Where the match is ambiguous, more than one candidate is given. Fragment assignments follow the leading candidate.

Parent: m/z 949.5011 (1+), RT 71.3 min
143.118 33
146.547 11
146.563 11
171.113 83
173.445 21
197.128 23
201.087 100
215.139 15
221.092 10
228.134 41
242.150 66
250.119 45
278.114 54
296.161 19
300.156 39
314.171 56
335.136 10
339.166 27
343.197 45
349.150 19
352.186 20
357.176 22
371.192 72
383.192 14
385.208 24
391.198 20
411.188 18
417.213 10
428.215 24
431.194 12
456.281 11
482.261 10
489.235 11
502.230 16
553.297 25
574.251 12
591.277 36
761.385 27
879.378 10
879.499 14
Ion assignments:
  352.186 y3 +YGL
  171.113 b2 +AV
  242.150 b3 +A
  371.192 b4 +E
  761.385 b7 +LNY
  143.118 a2
  343.197 a4
  296.161 internal AEL-H2O
  300.156 internal VAE
  314.171 internal AEL
  335.136 internal NYG
  339.166 internal ELN-H2O
  357.176 internal ELN
  391.198 internal LNY
  428.215 internal AELN
Peptide: AVAELNYGL (confidence 99%)
Modified residues: none | Molecular formula: C43H68N10O14 | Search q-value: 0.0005 | Source protein: Transcriptional regulator QRICH1 (QRICH1, Q2TAL8) | Position in protein: 520-528 | Precursor neutral mass: 948.494 Da | Residues whose order the peaks leave open: A1-V2, L5-N6, G8-L9

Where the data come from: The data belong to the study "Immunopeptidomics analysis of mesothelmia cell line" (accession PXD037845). Species of origin: Homo sapiens. A protease was not used on the sample before the peptides were measured. Acquisition instrument: Orbitrap Fusion.